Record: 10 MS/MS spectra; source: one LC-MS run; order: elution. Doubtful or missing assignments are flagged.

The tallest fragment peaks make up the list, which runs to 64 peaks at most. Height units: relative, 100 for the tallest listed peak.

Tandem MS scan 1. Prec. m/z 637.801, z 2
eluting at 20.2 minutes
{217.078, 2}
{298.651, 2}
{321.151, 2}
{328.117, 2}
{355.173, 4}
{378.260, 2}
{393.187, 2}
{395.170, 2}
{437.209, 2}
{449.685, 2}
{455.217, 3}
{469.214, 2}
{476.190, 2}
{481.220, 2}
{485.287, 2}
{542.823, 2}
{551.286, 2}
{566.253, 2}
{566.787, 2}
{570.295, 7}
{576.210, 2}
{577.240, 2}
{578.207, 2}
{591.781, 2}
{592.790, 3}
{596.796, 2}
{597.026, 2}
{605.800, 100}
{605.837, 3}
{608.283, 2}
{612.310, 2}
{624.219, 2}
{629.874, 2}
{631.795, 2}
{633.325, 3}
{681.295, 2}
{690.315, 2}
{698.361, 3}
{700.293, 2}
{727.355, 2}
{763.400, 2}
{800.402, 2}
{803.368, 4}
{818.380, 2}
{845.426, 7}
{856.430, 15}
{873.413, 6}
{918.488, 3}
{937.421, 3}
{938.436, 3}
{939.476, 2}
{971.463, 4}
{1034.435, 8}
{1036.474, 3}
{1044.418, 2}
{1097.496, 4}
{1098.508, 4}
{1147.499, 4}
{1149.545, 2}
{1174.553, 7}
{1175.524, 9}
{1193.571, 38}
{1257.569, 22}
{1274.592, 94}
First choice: RM(ox)DGTVNFYR [90%]
Calculated mass: 1273.5874 Da; Explained intensity: 52%; Precursor neutral mass: 1273.587 Da
Marked peaks: 355.173 is b3-64, 469.214 is b8(2+), 476.190 is b4, 577.240 is b5, 605.800 is prec-64(2+), 612.310 is b6-64, 698.361 is y5, 856.430 is y7, 937.421 is b8, 971.463 is y8, 1274.592 is prec

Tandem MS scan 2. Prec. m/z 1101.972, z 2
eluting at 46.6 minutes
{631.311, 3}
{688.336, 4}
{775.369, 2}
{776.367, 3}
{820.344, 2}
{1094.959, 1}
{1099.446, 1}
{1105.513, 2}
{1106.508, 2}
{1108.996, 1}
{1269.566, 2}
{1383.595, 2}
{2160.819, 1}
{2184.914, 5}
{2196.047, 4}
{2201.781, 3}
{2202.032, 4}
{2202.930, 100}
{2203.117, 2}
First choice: YENGDQIDYGC(cam)LSGPNTGSR [90%]
Calculated mass: 2201.9284 Da; Explained intensity: 81%; Precursor neutral mass: 2201.929 Da
Marked peaks: 631.311 is y6, 688.336 is y7, 775.369 is y8, 820.344 is b7, 1105.513 is y11, 1106.508 is y11+i, 1383.595 is y13, 2202.930 is prec

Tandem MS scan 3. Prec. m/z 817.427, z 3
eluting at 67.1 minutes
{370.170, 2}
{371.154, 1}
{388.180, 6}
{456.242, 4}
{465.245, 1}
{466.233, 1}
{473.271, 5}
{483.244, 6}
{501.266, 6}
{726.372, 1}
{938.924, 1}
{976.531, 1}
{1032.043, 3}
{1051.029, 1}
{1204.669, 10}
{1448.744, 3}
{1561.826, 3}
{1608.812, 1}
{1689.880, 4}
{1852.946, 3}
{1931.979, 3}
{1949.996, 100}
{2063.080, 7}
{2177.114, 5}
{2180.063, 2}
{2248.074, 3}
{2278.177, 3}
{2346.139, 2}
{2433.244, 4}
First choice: ATTNIPYQLEDPVAC(cam)LHVRPR [90%]
Calculated mass: 2449.2536 Da; Explained intensity: 85%; Precursor neutral mass: 2449.259 Da
Marked peaks: 370.170 is b4-18, 371.154 is b4-17, 388.180 is b4, 473.271 is a5, 501.266 is b5, 1032.043 is y17(2+), 1204.669 is y10, 1448.744 is y12, 1561.826 is y13, 1689.880 is y14, 1852.946 is y15, 1931.979 is y16-18, 1949.996 is y16, 2063.080 is y17, 2177.114 is y18, 2278.177 is y19

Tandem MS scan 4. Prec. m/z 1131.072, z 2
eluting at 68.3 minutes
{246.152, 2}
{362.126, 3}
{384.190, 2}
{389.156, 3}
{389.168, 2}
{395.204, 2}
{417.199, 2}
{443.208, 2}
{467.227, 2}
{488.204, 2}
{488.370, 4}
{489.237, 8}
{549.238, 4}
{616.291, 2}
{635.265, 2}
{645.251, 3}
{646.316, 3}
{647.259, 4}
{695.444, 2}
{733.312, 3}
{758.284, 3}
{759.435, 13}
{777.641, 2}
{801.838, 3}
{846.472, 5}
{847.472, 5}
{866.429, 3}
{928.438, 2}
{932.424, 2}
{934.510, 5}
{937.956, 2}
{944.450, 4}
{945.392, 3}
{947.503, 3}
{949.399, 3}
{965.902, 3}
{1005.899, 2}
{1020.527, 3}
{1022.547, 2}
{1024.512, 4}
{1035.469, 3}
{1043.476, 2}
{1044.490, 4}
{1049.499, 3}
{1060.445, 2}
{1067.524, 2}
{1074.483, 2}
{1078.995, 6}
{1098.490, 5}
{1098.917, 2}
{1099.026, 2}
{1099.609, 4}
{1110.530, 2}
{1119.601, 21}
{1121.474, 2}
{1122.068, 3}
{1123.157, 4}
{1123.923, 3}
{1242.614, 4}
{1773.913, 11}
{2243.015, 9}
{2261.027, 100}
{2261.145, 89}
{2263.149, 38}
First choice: TISDAPTDLEVVSSSPTSVTVR [90%]
Calculated mass: 2260.1434 Da; Explained intensity: 34%; Precursor neutral mass: 2260.129 Da
Marked peaks: 417.199 is b4, 759.435 is y7, 846.472 is y8, 847.472 is y8+i, 1020.527 is y10, 1043.476 is b10, 1119.601 is y11, 1122.068 is prec-18(2+), 1773.913 is y17, 2261.145 is prec

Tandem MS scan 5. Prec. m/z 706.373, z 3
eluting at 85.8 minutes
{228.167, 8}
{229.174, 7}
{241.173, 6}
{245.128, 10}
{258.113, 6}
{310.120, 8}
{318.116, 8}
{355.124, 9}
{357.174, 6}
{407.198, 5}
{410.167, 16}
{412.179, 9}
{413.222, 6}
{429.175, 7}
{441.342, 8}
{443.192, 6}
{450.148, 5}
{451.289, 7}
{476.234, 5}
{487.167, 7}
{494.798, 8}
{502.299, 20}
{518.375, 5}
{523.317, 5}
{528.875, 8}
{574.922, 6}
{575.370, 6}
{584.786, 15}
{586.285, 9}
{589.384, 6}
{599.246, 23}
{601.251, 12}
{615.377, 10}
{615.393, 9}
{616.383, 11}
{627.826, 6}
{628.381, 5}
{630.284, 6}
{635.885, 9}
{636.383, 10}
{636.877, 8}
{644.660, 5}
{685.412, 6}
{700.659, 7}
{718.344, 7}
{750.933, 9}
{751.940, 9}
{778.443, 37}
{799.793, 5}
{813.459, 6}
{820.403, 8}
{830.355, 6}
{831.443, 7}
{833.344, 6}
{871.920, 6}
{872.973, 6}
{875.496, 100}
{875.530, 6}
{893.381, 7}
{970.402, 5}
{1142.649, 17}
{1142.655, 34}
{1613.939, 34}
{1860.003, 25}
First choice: EGADMLMVKPGLPYLDIVR [99%]
Calculated mass: 2116.1061 Da; Explained intensity: 48%; Precursor neutral mass: 2116.097 Da
Marked peaks: 258.113 is b3, 355.124 is b4-18, 494.798 is y8(2+), 502.299 is y4, 599.246 is b6-18, 615.377 is y5, 635.885 is y11(2+), 636.383 is y11(2+)+i, 685.412 is y12(2+), 750.933 is y13(2+), 778.443 is y6, 875.496 is y7, 1142.655 is y10, 1613.939 is y14, 1860.003 is y16

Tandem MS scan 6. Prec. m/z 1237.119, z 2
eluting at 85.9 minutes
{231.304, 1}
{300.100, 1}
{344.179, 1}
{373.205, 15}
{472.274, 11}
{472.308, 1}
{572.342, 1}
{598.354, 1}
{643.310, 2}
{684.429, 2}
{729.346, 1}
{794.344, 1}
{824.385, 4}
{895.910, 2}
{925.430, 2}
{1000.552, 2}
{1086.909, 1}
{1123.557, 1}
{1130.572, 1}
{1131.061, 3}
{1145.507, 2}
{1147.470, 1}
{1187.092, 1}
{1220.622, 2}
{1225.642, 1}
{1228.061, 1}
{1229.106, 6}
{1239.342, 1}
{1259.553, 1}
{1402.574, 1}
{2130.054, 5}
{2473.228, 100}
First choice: TIEIGM(ox)YTGYNTLNMALVVPEK [90%]
Calculated mass: 2472.2280 Da; Explained intensity: 83%; Precursor neutral mass: 2472.223 Da
Marked peaks: 344.179 is b3, 373.205 is y3, 472.274 is y4, 643.310 is b6-18, 684.429 is y6, 824.385 is b7, 925.430 is b8, 1000.552 is y9, 1145.507 is b10, 1259.553 is b11, 2130.054 is y19, 2473.228 is prec

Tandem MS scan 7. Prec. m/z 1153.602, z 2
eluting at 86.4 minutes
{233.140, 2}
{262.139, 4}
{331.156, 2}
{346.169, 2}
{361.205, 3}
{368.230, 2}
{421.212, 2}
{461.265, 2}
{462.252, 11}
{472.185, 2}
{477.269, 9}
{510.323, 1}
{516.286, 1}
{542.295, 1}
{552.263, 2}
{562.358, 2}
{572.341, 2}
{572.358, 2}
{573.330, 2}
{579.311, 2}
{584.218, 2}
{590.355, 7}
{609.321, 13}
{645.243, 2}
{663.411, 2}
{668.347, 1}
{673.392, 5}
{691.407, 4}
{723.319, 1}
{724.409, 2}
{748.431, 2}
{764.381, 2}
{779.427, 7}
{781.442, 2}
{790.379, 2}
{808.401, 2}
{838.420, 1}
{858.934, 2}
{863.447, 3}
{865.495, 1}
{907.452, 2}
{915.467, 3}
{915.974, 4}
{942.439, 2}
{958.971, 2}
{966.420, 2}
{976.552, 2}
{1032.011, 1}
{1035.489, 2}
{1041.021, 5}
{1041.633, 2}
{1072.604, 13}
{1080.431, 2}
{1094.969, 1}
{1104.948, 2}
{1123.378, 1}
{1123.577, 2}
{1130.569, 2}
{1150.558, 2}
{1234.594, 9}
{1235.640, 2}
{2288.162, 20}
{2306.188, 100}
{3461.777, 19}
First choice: ILYSITGNGADQPPVGLFTVDK picked at isotope +1 [80%] or ILYSITGSGVDQPPVGLFTVDK [10%]
More than one peptide fits the precursor and some of the fragments.
Precursor neutral mass: 2305.189 Da (M+1 peak)
Marked peaks for the leading candidate: 262.139 is y2, 361.205 is y3, 462.252 is y4, 477.269 is b4, 562.358 is a5, 572.341 is b5-18, 590.355 is b5, 609.321 is y5, 673.392 is b6-18, 691.407 is b6, 748.431 is b7, 779.427 is y7, 1072.604 is y10

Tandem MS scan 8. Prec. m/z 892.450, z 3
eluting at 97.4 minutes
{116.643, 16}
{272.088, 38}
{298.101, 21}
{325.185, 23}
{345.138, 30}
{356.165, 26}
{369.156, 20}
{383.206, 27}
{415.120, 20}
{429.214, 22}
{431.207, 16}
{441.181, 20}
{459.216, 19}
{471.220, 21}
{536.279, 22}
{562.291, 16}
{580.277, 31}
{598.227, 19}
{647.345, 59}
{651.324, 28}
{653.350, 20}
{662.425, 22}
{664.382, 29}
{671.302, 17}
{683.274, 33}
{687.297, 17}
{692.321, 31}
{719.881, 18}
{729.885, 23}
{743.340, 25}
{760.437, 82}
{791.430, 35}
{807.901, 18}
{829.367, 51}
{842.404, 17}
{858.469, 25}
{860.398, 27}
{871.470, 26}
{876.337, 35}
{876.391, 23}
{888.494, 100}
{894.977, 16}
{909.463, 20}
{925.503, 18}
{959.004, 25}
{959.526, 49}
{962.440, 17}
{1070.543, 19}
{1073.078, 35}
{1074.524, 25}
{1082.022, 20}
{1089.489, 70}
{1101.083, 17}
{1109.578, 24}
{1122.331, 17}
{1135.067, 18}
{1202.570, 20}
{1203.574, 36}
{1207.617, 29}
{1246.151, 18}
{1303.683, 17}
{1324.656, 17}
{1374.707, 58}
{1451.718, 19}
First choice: TLEDPWSIM(ox)LVASEQAQLMANLAK [90%]
Calculated mass: 2674.3346 Da; Explained intensity: 34%; Precursor neutral mass: 2674.328 Da
Marked peaks: 345.138 is internal SEQ, 459.216 is b4, 647.345 is y6, 760.437 is y7, 829.367 is b7, 871.470 is y8-17, 888.494 is y8, 959.004 is y18-17(2+), 959.526 is y9, 1089.489 is b9, 1202.570 is b10, 1303.683 is y12, 1374.707 is y13

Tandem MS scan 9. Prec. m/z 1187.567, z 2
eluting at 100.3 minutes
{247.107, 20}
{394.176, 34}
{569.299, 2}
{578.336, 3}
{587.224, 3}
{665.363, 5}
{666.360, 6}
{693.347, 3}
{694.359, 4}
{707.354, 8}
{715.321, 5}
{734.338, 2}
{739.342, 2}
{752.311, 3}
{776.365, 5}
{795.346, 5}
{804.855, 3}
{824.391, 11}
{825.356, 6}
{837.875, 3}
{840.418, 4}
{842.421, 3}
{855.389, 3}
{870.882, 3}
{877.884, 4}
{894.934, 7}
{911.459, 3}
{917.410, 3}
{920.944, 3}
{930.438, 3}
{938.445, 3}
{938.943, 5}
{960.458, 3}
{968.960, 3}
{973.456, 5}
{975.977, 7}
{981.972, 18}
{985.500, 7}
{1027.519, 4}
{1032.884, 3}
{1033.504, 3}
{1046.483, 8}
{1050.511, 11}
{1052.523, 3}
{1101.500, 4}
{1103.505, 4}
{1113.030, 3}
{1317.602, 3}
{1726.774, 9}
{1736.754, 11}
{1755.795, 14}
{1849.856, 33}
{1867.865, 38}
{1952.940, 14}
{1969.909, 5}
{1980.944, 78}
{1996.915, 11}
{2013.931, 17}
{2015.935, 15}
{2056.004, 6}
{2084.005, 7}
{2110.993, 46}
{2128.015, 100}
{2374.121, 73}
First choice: LVHDDIMNYNTFSGFLLFPM [99%]
Calculated mass: 2373.1174 Da; Explained intensity: 58%; Precursor neutral mass: 2373.119 Da
Marked peaks: 247.107 is y2, 394.176 is y3, 693.347 is b6, 795.346 is b14-18(2+), 824.391 is b7, 877.884 is b15(2+), 911.459 is y8, 938.445 is b8, 981.972 is b17-18(2+), 1101.500 is b9, 1113.030 is b19(2+), 1736.754 is b15-18, 1849.856 is b16-18, 1867.865 is b16, 1952.940 is a17, 1980.944 is b17, 2110.993 is b18-17, 2128.015 is b18

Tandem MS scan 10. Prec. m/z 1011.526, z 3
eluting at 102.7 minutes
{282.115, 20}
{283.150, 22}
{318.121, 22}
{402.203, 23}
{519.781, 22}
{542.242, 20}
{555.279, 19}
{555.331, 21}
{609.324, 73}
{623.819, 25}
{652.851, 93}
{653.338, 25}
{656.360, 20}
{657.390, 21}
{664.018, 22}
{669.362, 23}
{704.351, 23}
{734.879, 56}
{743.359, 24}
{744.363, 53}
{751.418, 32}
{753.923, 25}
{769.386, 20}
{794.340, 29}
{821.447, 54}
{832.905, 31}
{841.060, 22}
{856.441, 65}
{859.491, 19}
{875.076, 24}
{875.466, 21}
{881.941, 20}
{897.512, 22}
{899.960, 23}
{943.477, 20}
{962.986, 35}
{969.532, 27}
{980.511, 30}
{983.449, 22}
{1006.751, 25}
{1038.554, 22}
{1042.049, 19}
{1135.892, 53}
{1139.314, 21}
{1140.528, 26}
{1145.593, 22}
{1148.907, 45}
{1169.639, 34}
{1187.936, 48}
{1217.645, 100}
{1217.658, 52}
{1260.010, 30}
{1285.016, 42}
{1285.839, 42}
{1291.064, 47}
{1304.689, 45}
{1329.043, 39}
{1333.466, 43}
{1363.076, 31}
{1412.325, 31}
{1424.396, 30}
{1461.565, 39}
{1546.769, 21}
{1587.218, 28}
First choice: ASLEGGDIISLITTDLESPEGLAIDYLAR [90%]
Calculated mass: 3031.5601 Da; Explained intensity: 26%; Precursor neutral mass: 3031.556 Da
Marked peaks: 609.324 is y11(2+), 652.851 is y12(2+), 743.359 is b8, 821.447 is y7, 856.441 is b9, 881.941 is y16(2+), 943.477 is b10, 980.511 is y18-17(2+), 1038.554 is b11-18, 1145.593 is y21(2+), 1169.639 is b12, 1217.658 is y11, 1304.689 is y12

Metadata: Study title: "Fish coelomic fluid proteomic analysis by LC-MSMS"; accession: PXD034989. enzyme=trypsin. Spectra from timsTOF Pro.